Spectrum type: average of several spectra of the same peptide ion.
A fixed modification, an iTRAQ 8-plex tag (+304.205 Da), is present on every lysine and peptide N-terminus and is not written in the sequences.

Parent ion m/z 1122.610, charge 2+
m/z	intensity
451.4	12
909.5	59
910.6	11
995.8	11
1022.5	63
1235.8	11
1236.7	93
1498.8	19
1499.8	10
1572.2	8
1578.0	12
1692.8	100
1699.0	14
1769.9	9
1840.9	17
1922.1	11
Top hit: VAAAEYIVDHGFDTK [confident]
Molecular formula: C88[13C]14H158N24[15N]2O30
Monoisotopic mass: 2243.2048 Da
Matched intensity: 91%
Bond coverage: 10 of 14
Assignments: 1692.8 b13; 1236.7 b9; 1022.5 b7; 909.5 b6; 1498.8 y10; 1840.9 y14; 1699.0 y12; 1578.0 b12; 451.4 y1; 910.6 b6 13C; 1499.8 y10 13C; 1769.9 y13

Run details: The sample originates from Arabidopsis thaliana. Ions fragmented via CID. MS2 resolution: low (0.5 m/z tolerance).